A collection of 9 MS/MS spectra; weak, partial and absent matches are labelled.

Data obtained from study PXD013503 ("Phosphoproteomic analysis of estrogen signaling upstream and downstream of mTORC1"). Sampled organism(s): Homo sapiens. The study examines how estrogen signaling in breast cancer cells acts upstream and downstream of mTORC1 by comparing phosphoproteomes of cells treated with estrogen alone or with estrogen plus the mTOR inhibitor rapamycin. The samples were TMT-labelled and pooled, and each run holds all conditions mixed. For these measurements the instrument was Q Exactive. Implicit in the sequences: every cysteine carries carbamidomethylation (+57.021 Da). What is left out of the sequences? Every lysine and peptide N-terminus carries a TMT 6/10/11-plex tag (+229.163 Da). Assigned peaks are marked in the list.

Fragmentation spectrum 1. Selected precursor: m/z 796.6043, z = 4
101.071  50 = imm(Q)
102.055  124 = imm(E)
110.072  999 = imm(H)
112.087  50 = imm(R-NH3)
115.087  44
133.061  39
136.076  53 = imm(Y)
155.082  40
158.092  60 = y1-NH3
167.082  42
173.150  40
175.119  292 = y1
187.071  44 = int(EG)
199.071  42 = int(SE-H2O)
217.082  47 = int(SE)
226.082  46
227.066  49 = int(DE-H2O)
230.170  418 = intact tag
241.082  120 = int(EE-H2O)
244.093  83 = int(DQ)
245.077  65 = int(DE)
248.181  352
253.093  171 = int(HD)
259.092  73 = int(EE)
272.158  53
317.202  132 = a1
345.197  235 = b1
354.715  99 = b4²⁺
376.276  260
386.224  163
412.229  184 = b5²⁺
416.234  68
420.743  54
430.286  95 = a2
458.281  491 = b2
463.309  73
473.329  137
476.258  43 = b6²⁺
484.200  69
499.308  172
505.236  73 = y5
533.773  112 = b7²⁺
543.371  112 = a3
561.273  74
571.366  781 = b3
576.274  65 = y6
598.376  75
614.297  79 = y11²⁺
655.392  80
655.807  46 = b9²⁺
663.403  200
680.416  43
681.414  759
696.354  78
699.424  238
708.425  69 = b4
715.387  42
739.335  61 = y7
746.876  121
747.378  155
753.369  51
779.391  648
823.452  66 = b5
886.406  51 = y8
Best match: DLIHDQDEDEEEEEGQRFYAGGSER as its M+1 isotope
How sure: very high
Modifications: only the fixed ones; Source protein: NSFL1 cofactor p47 (NSFL1C, Q9UNZ2); Order not fixed by the main ion series: E8-D9, G15-R17, G21-E24

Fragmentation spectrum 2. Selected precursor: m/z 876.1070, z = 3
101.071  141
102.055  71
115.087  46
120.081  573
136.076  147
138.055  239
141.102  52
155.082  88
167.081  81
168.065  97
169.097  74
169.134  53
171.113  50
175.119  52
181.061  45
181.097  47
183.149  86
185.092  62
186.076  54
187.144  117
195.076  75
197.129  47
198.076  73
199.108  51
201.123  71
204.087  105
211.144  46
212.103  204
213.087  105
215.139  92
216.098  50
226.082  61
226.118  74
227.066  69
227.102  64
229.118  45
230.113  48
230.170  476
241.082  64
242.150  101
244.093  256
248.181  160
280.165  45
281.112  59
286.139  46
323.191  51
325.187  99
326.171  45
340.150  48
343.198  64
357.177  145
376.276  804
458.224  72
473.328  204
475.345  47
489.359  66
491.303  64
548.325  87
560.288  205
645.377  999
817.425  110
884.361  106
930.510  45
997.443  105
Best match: unidentified

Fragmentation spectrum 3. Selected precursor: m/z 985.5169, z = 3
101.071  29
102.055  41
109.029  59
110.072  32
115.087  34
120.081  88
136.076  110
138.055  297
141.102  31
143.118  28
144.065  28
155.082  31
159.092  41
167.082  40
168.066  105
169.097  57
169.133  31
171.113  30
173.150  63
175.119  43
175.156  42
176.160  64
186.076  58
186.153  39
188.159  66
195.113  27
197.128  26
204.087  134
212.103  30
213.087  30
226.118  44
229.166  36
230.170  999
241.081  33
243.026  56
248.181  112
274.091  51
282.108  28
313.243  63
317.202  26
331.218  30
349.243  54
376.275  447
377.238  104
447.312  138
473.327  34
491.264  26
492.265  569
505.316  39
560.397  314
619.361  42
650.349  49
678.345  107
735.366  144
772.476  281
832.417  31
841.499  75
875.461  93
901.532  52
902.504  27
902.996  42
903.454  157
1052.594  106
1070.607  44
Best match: unknown

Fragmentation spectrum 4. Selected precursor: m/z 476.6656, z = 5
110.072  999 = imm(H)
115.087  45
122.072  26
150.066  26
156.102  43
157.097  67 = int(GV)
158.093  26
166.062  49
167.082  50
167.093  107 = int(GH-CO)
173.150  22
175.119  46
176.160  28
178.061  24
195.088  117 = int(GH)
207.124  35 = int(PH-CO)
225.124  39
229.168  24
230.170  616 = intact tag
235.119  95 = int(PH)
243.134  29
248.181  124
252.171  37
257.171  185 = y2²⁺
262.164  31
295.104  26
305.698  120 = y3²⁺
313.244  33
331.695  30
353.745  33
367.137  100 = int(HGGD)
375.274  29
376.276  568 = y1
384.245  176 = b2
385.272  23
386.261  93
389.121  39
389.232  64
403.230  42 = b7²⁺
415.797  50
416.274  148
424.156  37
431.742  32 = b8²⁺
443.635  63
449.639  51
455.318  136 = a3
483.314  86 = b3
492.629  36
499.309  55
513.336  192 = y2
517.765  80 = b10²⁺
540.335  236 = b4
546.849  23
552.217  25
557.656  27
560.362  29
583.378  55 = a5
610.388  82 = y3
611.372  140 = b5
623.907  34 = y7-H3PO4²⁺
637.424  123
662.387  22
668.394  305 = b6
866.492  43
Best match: PGVGAGHGGDPKLS(+79.97)PHK as its M+1 isotope
How sure: very high
Modifications: phosphorylation on S14; Source protein: Immortalization up-regulated protein (IMUP, Q9GZP8); Order not fixed by the main ion series: P1-G2, G9-D10, P11-S14

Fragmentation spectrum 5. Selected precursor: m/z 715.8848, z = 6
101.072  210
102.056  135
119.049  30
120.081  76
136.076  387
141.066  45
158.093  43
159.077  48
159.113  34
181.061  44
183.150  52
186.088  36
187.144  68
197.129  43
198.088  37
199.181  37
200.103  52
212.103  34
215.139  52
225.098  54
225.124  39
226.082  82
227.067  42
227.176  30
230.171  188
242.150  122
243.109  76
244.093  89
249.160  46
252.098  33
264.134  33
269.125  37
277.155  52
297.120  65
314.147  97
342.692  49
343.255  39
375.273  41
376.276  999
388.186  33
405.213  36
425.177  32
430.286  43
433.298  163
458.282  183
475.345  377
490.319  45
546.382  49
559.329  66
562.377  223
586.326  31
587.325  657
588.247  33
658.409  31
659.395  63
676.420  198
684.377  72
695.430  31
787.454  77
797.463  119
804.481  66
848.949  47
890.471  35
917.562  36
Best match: unassigned

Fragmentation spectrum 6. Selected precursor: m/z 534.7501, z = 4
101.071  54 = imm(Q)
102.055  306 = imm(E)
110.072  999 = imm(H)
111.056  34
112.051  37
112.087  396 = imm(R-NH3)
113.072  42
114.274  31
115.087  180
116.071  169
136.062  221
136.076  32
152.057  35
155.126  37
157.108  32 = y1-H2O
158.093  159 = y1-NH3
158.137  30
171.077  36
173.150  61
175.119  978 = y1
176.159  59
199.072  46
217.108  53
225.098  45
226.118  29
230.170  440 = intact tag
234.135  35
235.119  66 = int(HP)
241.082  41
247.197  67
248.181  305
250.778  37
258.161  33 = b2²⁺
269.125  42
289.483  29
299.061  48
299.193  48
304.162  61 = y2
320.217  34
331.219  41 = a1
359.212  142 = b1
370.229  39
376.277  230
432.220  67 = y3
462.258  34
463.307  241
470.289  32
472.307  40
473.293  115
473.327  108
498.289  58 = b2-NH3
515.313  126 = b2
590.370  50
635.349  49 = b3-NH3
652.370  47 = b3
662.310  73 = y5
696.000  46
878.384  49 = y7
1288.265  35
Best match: ERHPS(+79.97)WRSEETQER
How sure: high
Alternatives: ERHPSWRS(+79.97)EETQER - very low
Modifications: phosphorylation on S5; Mass error: -1.7 ppm; Source protein: Eukaryotic translation initiation factor 4B (EIF4B, P23588); Order not fixed by the main ion series: P4-R7, S8-E9, E10-T11

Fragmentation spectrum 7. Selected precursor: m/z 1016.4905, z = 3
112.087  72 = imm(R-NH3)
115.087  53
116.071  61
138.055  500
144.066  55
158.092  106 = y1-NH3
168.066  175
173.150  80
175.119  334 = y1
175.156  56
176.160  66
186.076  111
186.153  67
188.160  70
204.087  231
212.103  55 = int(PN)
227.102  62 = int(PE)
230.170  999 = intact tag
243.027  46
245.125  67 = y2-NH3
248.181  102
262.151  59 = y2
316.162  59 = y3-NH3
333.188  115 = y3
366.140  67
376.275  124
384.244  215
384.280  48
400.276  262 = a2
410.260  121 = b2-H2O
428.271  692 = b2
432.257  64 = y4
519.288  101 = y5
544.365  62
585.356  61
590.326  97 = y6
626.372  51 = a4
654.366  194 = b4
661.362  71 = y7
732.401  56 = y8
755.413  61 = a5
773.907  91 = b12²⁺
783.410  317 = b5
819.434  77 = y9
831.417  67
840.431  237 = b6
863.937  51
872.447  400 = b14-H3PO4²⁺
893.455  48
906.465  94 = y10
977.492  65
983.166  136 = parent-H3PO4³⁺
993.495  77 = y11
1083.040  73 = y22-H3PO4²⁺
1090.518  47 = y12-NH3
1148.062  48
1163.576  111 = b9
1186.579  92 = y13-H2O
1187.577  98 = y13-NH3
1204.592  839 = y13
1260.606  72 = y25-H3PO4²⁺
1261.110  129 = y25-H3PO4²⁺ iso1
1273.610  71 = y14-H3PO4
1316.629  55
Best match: PTPEEGPPELNRQS(+79.97)PNSSSAAASVASR as its M+2 isotope
How sure: very high
Modifications: phosphorylation on S14; Source protein: Probable E3 ubiquitin-protein ligase IRF2BPL (IRF2BPL, Q9H1B7); Order not fixed by the main ion series: P1-T2, P3-E4, P7-E9, L10-R12, Q13-S14, P15-N16

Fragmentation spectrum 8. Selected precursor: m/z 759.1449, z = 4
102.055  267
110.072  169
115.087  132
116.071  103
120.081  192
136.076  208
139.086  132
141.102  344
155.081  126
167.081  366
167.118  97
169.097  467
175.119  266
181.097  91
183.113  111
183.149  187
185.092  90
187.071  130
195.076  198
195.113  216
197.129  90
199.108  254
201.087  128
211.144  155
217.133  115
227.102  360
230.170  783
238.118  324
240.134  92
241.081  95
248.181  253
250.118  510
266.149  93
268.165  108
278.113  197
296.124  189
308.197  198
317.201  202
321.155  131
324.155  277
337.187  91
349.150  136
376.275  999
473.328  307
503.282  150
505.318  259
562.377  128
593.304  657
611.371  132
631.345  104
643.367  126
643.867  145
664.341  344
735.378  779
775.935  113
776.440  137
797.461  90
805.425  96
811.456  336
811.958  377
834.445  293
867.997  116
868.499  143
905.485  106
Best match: no reliable match

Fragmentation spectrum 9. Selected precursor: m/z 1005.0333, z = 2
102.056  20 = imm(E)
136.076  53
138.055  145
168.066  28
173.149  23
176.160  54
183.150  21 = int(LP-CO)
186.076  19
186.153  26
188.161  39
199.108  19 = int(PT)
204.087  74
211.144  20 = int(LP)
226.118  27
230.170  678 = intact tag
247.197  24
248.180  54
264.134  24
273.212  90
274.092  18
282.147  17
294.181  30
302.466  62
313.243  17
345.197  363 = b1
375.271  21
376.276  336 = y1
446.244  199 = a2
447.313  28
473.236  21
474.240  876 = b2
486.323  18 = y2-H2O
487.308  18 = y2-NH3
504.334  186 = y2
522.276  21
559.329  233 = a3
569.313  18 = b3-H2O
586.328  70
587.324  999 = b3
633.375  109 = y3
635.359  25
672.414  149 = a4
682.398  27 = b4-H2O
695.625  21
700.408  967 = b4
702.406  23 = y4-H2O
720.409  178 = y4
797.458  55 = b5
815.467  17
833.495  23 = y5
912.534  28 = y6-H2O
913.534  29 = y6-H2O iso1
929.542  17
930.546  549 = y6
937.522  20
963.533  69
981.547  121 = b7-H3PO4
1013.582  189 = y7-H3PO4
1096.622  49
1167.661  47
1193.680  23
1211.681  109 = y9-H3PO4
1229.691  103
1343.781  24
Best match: DEILPTT(+79.97)PISEQK
How sure: high
Modifications: phosphorylation on T7; Mass error: -0.7 ppm; Source protein: Small ribosomal subunit protein uS3 (RPS3, P23396); Order not fixed by the main ion series: T6-T7